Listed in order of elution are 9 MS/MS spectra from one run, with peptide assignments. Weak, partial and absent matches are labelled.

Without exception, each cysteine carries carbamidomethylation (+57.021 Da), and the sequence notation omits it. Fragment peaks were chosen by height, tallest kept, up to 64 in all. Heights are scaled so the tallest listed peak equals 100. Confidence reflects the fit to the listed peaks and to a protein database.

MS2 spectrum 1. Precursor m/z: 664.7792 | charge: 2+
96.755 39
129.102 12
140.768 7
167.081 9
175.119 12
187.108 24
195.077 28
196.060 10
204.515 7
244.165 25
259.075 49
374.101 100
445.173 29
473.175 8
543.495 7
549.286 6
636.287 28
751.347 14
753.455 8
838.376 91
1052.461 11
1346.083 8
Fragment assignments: 129.102 -> y1-H2O, 187.108 -> int(VS), 259.075 -> b2-H2O, 374.101 -> b3-H2O, 473.175 -> b4-H2O, 549.286 -> y5, 751.347 -> y7, 838.376 -> y8, 1052.461 -> y10
Best match: EM(ox)DVSSDSSVEK (confidence 90%)
Cleavages seen: 4 of 11

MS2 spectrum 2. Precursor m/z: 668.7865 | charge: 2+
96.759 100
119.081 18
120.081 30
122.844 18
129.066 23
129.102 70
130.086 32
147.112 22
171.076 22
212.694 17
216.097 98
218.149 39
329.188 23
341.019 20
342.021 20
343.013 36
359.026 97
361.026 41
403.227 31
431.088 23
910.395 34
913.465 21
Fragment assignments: 120.081 -> imm. F, 129.102 -> y1-H2O, 130.086 -> y1-NH3, 147.112 -> y1, 216.097 -> b2, 218.149 -> y2, 329.188 -> y3-NH3, 403.227 -> y4
Best match: TNFNM(ox)M(ox)YGQAK (confidence 90%)
Cleavages seen: 4 of 10

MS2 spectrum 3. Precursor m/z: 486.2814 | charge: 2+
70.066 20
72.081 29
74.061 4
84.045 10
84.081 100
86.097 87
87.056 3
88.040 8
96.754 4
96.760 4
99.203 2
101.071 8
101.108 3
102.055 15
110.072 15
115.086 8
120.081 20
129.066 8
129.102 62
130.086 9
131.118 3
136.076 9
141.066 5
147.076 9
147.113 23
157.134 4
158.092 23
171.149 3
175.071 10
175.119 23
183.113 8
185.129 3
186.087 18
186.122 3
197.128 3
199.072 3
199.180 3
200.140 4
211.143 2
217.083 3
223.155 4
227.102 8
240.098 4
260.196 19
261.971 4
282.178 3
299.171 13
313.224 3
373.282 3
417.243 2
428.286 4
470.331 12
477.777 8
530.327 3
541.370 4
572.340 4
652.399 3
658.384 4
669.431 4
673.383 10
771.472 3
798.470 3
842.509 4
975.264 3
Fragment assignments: 70.066 -> imm. P, 74.061 -> imm. T, 84.081 -> imm. K-NH3, 86.097 -> imm. L/I, 87.056 -> a1, 101.108 -> imm. K, 129.102 -> y1-H2O, 130.086 -> y1-NH3, 147.113 -> y1, 158.092 -> a2, 186.087 -> b2, 260.196 -> y2, 282.178 -> int(PAI), 299.171 -> b3, 428.286 -> y4, 572.340 -> y6, 673.383 -> y7
Best match: NAITGSPAIK (confidence 98%)
Cleavages seen: 6 of 9
Likely interfering peptide: KAIQILER/2 at m/z 485.81, with 175.119 -> y1, 200.140 -> b2, 313.224 -> b3, 417.243 -> y3, 530.327 -> y4, 658.384 -> y5, 771.472 -> y6, 842.509 -> y7

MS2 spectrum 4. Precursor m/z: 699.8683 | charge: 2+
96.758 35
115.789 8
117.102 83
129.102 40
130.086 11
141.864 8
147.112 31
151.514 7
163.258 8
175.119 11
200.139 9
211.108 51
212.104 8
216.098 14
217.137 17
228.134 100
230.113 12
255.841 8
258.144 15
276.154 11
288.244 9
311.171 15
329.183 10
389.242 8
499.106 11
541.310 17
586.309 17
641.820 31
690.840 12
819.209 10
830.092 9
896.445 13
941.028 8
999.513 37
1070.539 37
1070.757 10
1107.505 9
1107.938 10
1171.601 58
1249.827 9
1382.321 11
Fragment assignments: 129.102 -> y1-H2O, 130.086 -> y1-NH3, 147.112 -> y1, 200.139 -> a2, 211.108 -> b2-NH3, 212.104 -> int(QT-H2O), 228.134 -> b2, 230.113 -> int(QT), 258.144 -> y2-H2O, 276.154 -> y2, 311.171 -> b3-H2O, 329.183 -> b3, 389.242 -> y3, 586.309 -> y10²⁺, 641.820 -> y11-NH3²⁺, 999.513 -> y8, 1070.539 -> y9, 1171.601 -> y10
Best match: VQTAGYDKFIEK (confidence 99%)
Cleavages seen: 6 of 11

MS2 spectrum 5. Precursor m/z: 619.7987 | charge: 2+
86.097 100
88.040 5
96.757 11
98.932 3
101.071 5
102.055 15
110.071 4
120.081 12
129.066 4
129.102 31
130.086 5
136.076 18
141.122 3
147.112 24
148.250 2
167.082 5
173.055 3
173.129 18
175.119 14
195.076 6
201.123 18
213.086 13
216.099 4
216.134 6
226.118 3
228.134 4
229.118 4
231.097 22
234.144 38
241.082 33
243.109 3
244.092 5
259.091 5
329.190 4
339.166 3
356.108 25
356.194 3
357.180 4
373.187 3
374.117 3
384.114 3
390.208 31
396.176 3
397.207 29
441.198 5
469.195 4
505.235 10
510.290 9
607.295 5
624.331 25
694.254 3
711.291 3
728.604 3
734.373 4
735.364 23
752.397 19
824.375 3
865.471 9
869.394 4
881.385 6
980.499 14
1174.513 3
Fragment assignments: 86.097 -> imm. L/I, 88.040 -> imm. D, 101.071 -> imm. Q, 102.055 -> a1, 129.102 -> y1-H2O, 130.086 -> y1-NH3, 136.076 -> imm. Y, 147.112 -> y1, 201.123 -> int(DL-CO), 216.134 -> y2-H2O, 228.134 -> int(NL), 229.118 -> int(DL), 231.097 -> a2, 234.144 -> y2, 241.082 -> b2-H2O, 243.109 -> int(QN), 259.091 -> b2, 356.108 -> b3-H2O, 356.194 -> int(LQN), 374.117 -> b3, 397.207 -> y3, 469.195 -> b4-H2O, 510.290 -> y4, 624.331 -> y5, 711.291 -> b6-H2O, 734.373 -> y6-H2O, 735.364 -> y6-NH3, 752.397 -> y6, 824.375 -> b7-H2O, 865.471 -> y7, 980.499 -> y8
Best match: EEDLQNLYSK (confidence 99%)
Cleavages seen: 8 of 9

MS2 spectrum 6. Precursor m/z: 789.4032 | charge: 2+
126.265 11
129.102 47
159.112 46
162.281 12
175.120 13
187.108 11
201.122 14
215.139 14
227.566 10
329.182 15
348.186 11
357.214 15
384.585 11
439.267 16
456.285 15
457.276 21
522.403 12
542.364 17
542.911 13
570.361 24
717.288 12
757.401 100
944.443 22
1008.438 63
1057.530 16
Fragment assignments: 175.120 -> y1, 329.182 -> int(GTGI), 439.267 -> b5-H2O, 457.276 -> b5, 542.364 -> a6, 570.361 -> b6, 757.401 -> p-CH4SO²⁺, 944.443 -> y8-CH4SO, 1008.438 -> y8, 1057.530 -> y9-CH4SO
Best match: KGTGIIPSPM(ox)FEER (confidence 60%)

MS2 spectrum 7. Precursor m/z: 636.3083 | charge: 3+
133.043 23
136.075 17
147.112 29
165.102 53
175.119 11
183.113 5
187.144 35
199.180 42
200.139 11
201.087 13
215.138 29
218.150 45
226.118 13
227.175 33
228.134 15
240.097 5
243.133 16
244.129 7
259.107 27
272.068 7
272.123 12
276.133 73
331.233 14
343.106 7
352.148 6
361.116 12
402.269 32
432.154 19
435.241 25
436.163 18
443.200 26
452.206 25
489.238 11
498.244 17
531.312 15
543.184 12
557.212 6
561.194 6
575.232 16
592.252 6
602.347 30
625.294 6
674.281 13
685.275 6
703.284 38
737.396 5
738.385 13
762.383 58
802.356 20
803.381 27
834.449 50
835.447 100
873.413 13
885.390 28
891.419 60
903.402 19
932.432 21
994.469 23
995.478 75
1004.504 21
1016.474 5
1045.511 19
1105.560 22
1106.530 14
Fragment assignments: 133.043 -> imm. C(cam), 147.112 -> y1, 200.139 -> y2-H2O, 218.150 -> y2, 226.118 -> b2-H2O, 244.129 -> b2, 272.123 -> int(AEA), 331.233 -> y3, 343.106 -> int(ECA-H2O), 352.148 -> b6²⁺, 361.116 -> int(ECA), 402.269 -> y4, 432.154 -> int(CAEA), 443.200 -> b8-H2O²⁺, 452.206 -> b8²⁺, 531.312 -> y5, 557.212 -> b5-H2O, 575.232 -> b5, 602.347 -> y6, 685.275 -> b6-H2O, 703.284 -> b6, 762.383 -> y7, 802.356 -> b7, 873.413 -> y8-H2O, 885.390 -> b8-H2O, 891.419 -> y8, 903.402 -> b8, 1004.504 -> y9, 1105.560 -> y10
Best match: DKTDDQVTIECAEAIAK (confidence 99%)
Cleavages seen: 13 of 16
Likely interfering peptide: FQCPSFSQIR/2 at m/z 635.30, with 175.119 -> y1, 276.133 -> b2, 436.163 -> b3, 737.396 -> y6, 834.449 -> y7, 994.469 -> y8

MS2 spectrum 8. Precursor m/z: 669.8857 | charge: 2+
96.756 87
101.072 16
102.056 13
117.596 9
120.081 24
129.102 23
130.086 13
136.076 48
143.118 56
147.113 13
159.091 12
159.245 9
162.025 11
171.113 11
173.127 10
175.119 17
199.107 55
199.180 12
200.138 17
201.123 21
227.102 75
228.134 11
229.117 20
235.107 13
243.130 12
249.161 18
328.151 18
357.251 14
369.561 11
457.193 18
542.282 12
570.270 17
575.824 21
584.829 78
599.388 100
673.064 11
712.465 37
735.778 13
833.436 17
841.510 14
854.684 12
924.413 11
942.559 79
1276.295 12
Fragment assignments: 102.056 -> imm. E, 143.118 -> a2, 171.113 -> b2, 175.119 -> y1, 328.151 -> int(PET), 457.193 -> int(PETE), 575.824 -> y10-H2O²⁺, 584.829 -> y10²⁺, 599.388 -> y5, 712.465 -> y6, 841.510 -> y7, 942.559 -> y8
Best match: AVPETEIPLTLR (confidence 99%)
Cleavages seen: 6 of 11

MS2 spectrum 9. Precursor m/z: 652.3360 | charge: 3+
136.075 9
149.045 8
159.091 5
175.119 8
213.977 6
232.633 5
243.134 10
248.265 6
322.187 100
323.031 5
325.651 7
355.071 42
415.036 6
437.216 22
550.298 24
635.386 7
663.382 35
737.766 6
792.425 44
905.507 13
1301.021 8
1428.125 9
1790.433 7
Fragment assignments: 136.075 -> imm. Y, 159.091 -> imm. W, 175.119 -> y1, 243.134 -> int(IE), 322.187 -> y2, 437.216 -> y3, 550.298 -> y4, 663.382 -> y5, 792.425 -> y6, 905.507 -> y7
Best match: VDNWYATSLIELIDFR (confidence 90%)
Cleavages seen: 7 of 15

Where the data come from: Sample origin: Trichoplax sp. H2. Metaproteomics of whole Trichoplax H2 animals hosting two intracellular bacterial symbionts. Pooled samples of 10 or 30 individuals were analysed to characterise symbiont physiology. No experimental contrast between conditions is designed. Conditions of this sample: material: whole animals. The protease here was trypsin. Fragmentation was carried out by HCD, with Q Exactive as the instrument.